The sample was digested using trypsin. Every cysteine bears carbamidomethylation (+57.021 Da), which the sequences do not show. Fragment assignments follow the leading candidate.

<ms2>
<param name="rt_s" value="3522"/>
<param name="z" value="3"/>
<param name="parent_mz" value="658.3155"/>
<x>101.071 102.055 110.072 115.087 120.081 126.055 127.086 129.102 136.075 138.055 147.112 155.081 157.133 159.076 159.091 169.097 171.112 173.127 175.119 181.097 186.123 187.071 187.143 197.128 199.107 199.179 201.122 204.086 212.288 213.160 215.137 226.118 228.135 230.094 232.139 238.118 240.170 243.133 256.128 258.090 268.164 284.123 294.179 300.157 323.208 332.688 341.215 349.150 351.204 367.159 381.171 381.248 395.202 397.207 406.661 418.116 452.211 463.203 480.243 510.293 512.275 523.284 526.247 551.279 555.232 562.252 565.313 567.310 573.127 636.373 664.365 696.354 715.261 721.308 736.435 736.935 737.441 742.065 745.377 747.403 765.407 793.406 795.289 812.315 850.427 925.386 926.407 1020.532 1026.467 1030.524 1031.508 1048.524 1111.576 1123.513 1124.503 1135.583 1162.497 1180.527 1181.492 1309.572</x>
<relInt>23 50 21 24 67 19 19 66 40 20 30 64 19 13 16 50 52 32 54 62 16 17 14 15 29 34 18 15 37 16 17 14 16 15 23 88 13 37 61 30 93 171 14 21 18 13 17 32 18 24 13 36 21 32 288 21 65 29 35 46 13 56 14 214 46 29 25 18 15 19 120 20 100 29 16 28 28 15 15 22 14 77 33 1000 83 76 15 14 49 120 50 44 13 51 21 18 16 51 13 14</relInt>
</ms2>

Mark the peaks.
imm(E) (102.055), a2+ (127.086), imm(Y) (136.075), b2+ (155.081), int. GE-CO (159.076), int. PA (169.097), int. AV (171.112), y1+ (175.119), int. PT-H2O (181.097), int. GE (187.071), int. TL-CO (187.143), int. TL-H2O (197.128), int. PT (199.107), int. VL (213.160), int. TL (215.137), int. PC-CO (230.094), y2+ (232.139), int. LE (243.133), a3+ (256.128), int. PC (258.090), int. PAV (268.164), b3+ (284.123), int. LEG (300.157), b4+ (381.171), int. PAVL (381.248), y3+ (395.202), int. EPAV (397.207), y6++ (406.661), int. PCC (418.116), b5+ (452.211), y7++ (463.203), int. PAVLE (510.293), a6+ (523.284), b6+ (551.279), y4+ (555.232), y9++ (562.252), int. PAVLEG (567.310), a7+ (636.373), b7+ (664.365), y5+ (715.261), a8+ (765.407), b8+ (793.406), y6-NH3+ (795.289), y6+ (812.315), b9+ (850.427), a11+ (1020.532), b11-H2O+ (1030.524), b11+ (1048.524), y10-H2O+ (1162.497), y10+ (1180.527), y11+ (1309.572)

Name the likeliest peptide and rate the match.
PGEPAVLEGPTLPCCYGR
Confidence in the match: very strong
Other contenders: none